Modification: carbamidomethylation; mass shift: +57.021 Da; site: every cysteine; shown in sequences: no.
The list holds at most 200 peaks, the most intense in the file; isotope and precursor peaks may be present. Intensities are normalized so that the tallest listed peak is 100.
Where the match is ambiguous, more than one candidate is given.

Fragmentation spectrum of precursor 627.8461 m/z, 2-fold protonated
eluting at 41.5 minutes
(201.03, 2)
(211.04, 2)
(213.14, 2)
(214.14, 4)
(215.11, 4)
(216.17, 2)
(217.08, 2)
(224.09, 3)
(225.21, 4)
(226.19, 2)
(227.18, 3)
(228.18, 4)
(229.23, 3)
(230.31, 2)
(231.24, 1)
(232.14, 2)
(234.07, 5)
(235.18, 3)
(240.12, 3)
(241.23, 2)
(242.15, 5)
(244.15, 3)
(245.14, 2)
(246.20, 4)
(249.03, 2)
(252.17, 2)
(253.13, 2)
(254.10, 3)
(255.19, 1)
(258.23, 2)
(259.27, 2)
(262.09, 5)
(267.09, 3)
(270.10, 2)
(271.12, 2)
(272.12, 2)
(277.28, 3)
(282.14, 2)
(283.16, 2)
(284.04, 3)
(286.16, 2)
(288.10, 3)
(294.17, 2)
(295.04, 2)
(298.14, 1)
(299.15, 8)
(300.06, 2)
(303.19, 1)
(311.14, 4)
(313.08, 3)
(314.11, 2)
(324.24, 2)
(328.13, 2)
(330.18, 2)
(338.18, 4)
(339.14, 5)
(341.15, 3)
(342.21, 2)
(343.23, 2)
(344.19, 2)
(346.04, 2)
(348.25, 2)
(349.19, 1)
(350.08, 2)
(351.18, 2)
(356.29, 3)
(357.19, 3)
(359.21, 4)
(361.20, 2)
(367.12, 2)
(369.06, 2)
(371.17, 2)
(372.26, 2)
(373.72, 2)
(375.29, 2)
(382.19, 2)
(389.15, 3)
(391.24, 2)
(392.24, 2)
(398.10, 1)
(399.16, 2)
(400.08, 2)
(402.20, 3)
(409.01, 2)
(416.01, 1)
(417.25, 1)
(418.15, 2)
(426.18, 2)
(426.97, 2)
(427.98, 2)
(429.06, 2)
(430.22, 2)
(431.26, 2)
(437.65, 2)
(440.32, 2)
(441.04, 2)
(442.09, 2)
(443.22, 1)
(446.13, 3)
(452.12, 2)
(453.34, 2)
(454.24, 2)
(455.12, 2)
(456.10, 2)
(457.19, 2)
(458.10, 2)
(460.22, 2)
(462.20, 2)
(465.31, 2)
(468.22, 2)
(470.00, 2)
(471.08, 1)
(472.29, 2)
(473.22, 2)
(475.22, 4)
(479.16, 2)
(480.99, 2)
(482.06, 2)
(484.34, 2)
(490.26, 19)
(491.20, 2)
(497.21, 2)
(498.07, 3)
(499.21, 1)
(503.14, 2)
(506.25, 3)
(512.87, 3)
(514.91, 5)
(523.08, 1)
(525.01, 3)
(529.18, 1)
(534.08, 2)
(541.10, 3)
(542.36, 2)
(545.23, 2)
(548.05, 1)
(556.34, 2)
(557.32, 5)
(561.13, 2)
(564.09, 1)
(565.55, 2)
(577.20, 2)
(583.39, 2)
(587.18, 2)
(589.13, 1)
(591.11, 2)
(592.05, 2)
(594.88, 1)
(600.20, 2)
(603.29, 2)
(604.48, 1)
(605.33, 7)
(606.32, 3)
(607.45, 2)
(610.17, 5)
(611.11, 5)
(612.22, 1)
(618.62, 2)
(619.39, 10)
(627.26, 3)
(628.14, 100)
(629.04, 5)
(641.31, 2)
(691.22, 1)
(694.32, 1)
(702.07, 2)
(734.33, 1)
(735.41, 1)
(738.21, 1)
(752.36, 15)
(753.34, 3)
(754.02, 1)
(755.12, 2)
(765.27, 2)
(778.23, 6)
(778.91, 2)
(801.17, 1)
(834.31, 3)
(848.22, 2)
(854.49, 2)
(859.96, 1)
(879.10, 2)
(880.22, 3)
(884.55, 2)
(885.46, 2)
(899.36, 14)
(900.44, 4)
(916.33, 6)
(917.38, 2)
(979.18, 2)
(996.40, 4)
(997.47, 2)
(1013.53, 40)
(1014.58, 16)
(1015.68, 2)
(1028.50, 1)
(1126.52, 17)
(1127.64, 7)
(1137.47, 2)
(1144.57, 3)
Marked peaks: 490.26 y4, 605.33 y5 +D, 752.36 y6 +F, 899.36 y7 +F, 1013.53 y8 +N, 1126.52 y9 +I, 242.15 b2 +KI, 356.29 b3 +N, 996.40 y8-NH3, 224.09 b2-H2O, 225.21 b2-NH3, 338.18 b3-H2O, 339.14 b3-NH3, 214.14 a2, 491.20 y4 13C, 606.32 y5 13C, 753.34 y6 13C, 900.44 y7 13C, 997.47 y8-NH3 13C, 1014.58 y8 13C, 1127.64 y9 13C
Shortlist: {"KINFFDTTLR": "almost certain, 99%"}
PTMs: none
Formula: C58H91N15O16
Precursor mass error: +0.7 ppm
Explained intensity: 27%
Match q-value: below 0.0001
Protein: 2-isopropylmalate synthase (leuA, P94565)
Residues: 3-12
Neutral mass: 1253.678 Da

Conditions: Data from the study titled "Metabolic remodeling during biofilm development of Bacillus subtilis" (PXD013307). Sample species: Bacillus subtilis subsp. subtilis NCIB 3610 = ATCC 6051 = DSM 10. Sample conditions: strain: NCIB 3610; material: pellicle biofilm cells; time: 32 h. Proteolysis: trypsin. Fragment ions were generated by HCD. Fragments were measured at unit resolution, so match them within 0.5 m/z.